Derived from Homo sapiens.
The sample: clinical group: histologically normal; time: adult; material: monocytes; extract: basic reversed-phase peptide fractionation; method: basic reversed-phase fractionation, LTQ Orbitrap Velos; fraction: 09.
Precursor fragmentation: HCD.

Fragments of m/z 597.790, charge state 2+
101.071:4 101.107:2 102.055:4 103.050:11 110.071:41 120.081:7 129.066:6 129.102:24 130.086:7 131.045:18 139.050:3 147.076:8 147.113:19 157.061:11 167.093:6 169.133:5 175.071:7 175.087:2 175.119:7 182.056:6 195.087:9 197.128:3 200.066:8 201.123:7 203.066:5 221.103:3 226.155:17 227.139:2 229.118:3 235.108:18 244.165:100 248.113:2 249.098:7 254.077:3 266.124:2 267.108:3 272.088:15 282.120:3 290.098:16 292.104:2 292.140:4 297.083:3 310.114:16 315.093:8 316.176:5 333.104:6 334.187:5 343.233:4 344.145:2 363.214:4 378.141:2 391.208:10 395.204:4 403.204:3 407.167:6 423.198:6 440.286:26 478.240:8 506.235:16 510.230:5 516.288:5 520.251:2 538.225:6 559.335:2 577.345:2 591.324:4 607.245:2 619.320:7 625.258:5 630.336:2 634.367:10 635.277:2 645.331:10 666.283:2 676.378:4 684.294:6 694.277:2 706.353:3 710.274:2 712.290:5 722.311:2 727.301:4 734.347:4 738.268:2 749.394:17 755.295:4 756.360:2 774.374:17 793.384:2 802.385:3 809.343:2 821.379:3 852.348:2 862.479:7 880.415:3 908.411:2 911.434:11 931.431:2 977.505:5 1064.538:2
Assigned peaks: 147.113 y1 +K | 244.165 y2 +P | 343.233 y3 +V | 440.286 y4 +P | 577.345 y5 +H | 634.367 y6 +G | 749.394 y7 +D | 862.479 y8 +L | 977.505 y9 +D | 1064.538 y10 +S | 131.045 b1 +[+43.0058]-S | 333.104 b3 +SD | 755.295 b7 | 852.348 b8 +P | 129.102 y1-H2O | 130.086 y1-NH3 | 226.155 y2-H2O | 227.139 y2-NH3 | 200.066 b2-H2O | 315.093 b3-H2O | 103.050 a1 | 727.301 a7 | 167.093 int. GH-CO | 169.133 int. PV-CO | 175.071 int. SD-CO | 195.087 int. GH | 197.128 int. PV | 201.123 int. DL-CO | 203.066 int. SD | 229.118 int. DL | 292.140 int. GHP | 310.114 int. DGH | 334.187 int. HPV | 344.145 int. DLD | 391.208 int. GHPV | 407.167 int. DGHP | 423.198 int. LDGH | 101.107 Imm-K | 110.071 Imm-H
Top candidate: [+43.0058]-SSDLDGHPVPK
Conf.: 99%
Lower-ranked matches: none close
Calculated monoisotopic mass: 1193.5677 Da; Explained intensity: 59%; Species: Homo sapiens; Precursor neutral mass: 1193.565 Da; Stretches of unproven order: none